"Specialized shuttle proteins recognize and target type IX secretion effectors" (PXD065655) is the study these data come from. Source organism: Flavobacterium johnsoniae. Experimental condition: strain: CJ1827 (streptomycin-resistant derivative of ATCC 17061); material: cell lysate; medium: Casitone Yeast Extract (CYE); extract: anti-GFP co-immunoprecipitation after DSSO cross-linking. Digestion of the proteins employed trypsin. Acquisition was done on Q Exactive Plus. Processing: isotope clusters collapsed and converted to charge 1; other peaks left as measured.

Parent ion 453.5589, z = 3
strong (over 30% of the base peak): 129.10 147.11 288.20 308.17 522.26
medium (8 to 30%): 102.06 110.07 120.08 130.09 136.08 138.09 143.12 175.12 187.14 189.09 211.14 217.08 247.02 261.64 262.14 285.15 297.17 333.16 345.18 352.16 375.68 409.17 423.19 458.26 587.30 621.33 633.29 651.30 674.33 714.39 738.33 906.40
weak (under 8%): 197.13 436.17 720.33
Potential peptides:
  VAHVDVSEIM(+15.99)S(+27.99)K (90%)
Modified residues: oxidation on M10 and formylation on S11
Formula: C57H95N15O21S
Theoretical neutral mass: 1357.6548 Da
Intensity explained: 64%
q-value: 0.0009
Measured neutral mass: 1357.655 Da
Residues whose order the peaks leave open: V1-H3, V4-D5, E8-I9
Peak labels:
147.11 → y1
262.14 → y2
409.17 → y3
651.30 → y5
738.33 → y6
308.17 → b3
522.26 → b5
261.64 → b5 2+
621.33 → b6
129.10 → y1-H2O
130.09 → y1-NH3
345.18 → y3-CH4SO
458.26 → y4-CH4SO
587.30 → y5-CH4SO
633.29 → y5-H2O
720.33 → y6-H2O
143.12 → a2
189.09 → internal SE-CO
217.08 → internal SE
352.16 → internal HVD
423.19 → internal AHVD
102.06 → immonium E
110.07 → immonium H